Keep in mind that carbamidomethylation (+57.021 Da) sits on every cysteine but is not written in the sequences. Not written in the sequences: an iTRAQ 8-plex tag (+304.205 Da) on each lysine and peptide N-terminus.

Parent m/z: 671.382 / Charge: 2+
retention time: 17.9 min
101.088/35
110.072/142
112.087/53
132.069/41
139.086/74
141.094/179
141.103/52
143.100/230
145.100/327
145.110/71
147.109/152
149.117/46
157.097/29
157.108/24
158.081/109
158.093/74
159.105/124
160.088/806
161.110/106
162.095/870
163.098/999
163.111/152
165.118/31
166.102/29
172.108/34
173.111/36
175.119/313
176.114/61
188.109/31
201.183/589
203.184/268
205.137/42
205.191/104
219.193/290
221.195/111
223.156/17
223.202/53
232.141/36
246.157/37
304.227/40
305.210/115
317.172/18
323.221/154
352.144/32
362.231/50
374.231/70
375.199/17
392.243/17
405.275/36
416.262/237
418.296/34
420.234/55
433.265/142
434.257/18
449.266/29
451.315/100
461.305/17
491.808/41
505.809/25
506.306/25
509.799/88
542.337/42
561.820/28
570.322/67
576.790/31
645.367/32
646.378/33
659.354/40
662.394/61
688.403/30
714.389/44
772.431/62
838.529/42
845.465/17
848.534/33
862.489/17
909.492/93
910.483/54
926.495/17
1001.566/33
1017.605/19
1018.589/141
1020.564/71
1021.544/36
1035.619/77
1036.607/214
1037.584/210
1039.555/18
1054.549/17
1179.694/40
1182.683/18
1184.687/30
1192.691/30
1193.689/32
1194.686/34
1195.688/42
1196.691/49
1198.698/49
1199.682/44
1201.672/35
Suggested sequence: QHIQDGALR
Confidence: 90%
Could also be: -
Modified residues: only the fixed ones | Formula: C50[13C]7H96N19[15N]O17 | Monoisotopic mass: 1340.7468 Da | Cleavages seen: 6 of 8 | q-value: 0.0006 | Precursor neutral mass: 1340.749 Da
Fragment ions: y1 (175.119); y4 (416.262); imm(H) (110.072); b1 (433.265); y8 (909.492); y1-17 (158.093); b2 (570.322); y7 (772.431); imm(R-17) (112.087); a2 (542.337); y6 (659.354); a1 (405.275); y1-18 (157.108); b7 (1054.549); b5 (926.495)

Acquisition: Material from Homo sapiens was analysed. Experimental condition: material: uterosacral ligament connective tissue. Digested with trypsin. Spectra were acquired on Q Exactive.